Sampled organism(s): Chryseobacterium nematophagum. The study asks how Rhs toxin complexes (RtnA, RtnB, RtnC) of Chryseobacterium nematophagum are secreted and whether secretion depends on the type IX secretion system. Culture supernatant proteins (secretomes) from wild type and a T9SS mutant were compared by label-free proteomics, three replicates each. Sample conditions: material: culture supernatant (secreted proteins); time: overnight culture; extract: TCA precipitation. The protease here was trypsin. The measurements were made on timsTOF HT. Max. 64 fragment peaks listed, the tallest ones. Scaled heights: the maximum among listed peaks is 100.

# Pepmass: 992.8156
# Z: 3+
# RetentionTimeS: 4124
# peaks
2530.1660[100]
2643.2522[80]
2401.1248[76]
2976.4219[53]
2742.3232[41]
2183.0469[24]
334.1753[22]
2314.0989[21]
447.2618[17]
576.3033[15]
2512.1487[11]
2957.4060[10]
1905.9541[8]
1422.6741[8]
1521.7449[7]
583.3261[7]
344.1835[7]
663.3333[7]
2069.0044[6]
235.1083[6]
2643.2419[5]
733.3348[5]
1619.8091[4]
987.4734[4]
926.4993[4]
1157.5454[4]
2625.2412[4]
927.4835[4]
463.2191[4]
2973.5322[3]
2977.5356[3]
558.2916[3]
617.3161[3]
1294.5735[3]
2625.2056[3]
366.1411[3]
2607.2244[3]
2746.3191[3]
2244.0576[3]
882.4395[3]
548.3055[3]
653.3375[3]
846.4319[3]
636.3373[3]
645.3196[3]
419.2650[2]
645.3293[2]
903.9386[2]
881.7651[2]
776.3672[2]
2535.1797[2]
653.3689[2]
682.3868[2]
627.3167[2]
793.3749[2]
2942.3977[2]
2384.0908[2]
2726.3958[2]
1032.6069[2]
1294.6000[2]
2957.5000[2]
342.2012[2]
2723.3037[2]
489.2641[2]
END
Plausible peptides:
  SFVIESMNYVDAVVKGDEFLDEDLNK [0.99]
Modifications: none | Monoisotopic mass: 2975.4110 Da | Explained intensity: 84% | Cleavages seen: 15 of 25 | From protein: starch synthase (D1631_15570, A0A3M7LAJ4) | Taxon: Chryseobacterium nematophagum | Observed mass: 2975.425 Da | Order not shown by the fragments: S1-F2, D11-V13, G16-F19, D21-E22, D23-K26
Identified fragments: 235.1083 b2, 334.1753 b3, 342.2012 internal VIE, 419.2650 a4, 447.2618 b4, 489.2641 y4, 548.3055 a5, 558.2916 b5-18, 576.3033 b5, 645.3196 b6-18, 663.3333 b6, 733.3348 y6, 776.3672 b7-18, 846.4319 y7, 903.9386 y16^2+, 1157.5454 y20^2+, 1294.5735 y11, 1422.6741 y12, 1521.7449 y13, 1905.9541 y17, 2069.0044 y18, 2183.0469 y19, 2244.0576 b20, 2314.0989 y20, 2384.0908 y21-17, 2401.1248 y21, 2512.1487 y22-18, 2530.1660 y22, 2625.2412 y23-18, 2643.2522 y23, 2742.3232 y24, 2976.4219 prec